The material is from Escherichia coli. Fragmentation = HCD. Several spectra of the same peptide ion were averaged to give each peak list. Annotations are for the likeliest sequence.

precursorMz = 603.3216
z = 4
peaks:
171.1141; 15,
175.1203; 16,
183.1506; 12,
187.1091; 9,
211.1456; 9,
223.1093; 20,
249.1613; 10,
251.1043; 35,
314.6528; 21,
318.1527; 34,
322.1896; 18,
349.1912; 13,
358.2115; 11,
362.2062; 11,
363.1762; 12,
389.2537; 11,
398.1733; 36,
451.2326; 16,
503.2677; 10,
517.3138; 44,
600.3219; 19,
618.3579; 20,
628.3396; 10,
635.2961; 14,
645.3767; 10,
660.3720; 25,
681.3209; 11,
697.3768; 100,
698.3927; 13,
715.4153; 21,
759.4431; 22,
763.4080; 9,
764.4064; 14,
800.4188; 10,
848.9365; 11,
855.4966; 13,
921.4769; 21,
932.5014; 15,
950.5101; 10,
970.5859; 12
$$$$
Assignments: y1 (175.1203), y3 (389.2537), y5 (517.3138), y6 (618.3579), y7 (715.4153), y7^2 (358.2115), y7-NH3 (698.3927)
Candidate: SSSETIAKIKYAMIGDPTGALTR, probability 0.90
Modifications: none; Intensity explained: 18%; Bond coverage: 5 of 22; Protein match: Alkyl hydroperoxide reductase C (ahpC, P0AE08)